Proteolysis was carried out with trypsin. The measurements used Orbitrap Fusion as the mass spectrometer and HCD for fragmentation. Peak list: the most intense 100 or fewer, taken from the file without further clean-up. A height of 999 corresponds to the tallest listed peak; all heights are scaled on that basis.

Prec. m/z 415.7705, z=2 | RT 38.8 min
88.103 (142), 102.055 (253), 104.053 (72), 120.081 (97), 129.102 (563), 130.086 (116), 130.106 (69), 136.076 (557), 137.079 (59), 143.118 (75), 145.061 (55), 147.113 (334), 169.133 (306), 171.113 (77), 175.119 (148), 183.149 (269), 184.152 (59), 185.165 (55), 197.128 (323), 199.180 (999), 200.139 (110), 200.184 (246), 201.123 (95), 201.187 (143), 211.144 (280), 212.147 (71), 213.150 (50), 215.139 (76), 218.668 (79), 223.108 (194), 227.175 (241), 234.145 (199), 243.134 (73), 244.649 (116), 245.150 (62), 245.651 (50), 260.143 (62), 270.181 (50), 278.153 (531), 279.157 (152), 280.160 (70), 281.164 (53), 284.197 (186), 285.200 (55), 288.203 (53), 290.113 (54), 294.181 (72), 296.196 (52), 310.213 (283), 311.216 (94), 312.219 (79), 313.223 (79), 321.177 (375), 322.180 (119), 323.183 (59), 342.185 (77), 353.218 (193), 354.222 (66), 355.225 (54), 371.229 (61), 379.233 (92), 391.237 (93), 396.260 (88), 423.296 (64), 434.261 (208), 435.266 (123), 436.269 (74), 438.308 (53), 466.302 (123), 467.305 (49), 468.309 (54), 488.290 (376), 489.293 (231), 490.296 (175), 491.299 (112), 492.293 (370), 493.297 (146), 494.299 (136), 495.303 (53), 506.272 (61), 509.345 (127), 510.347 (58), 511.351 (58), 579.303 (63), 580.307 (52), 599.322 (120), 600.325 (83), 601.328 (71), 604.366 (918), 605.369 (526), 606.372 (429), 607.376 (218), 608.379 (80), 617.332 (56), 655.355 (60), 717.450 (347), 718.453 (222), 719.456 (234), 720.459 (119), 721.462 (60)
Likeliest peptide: ILGILSSK (prob. 0.99)
Mods: none | Molecular formula: C38H71N9O11 | Calculated monoisotopic mass: 829.5273 Da | Precursor error: -1.0 ppm | Intensity explained: 41% | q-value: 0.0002 | Neutral mass: 829.526 Da | Order not fixed by the main ion series: none
Annotation: y1 at 147.11; y2 at 234.15; y3 at 321.18; y4 at 434.26; y6 at 604.37; y7 at 717.45; b2 at 227.18; b3 at 284.20; y1-H2O at 129.10; y1-NH3 at 130.09; a2 at 199.18; int GILS at 371.23; y1-H2O isotope at 130.11; a2 isotope at 200.18; b3 isotope at 285.20; y3 isotope at 322.18; y3 2nd isotope at 323.18; y4 isotope at 435.27; y4 2nd isotope at 436.27; y6 isotope at 605.37; y6 2nd isotope at 606.37; y6 3rd isotope at 607.38; y7 isotope at 718.45